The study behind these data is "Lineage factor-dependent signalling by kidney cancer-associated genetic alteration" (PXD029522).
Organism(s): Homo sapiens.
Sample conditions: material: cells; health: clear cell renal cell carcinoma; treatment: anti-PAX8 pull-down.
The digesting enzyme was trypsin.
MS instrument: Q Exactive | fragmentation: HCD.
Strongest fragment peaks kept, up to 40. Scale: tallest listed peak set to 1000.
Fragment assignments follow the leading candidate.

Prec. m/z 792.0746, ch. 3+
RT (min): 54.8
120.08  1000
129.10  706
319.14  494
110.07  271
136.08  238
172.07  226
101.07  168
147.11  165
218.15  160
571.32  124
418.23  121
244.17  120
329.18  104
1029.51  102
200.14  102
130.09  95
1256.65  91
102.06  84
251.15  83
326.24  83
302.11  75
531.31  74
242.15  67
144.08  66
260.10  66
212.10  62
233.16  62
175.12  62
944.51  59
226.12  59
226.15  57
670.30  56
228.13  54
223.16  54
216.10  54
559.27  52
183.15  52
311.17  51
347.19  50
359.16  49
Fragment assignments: 147.11 (y1 +K); 218.15 (y2 +A); 347.19 (y3 +E); 418.23 (y4 +A); 531.31 (y5 +L); 944.51 (y9); 1256.65 (y12 +PSQ); 172.07 (b2 +NG); 319.14 (b3 +F); 129.10 (y1-H2O); 130.09 (y1-NH3); 200.14 (y2-H2O); 329.18 (y3-H2O); 302.11 (b3-NH3); 144.08 (a2); 216.10 (int(QS)); 228.13 (int(NL)); 242.15 (int(IQ)); 359.16 (int(KDD)); 101.07 (imm Q); 102.06 (imm E); 120.08 (imm F)
Candidate peptides:
1. NGFIQSLKDDPSQS(fo)ANLLAEAK, probability 0.35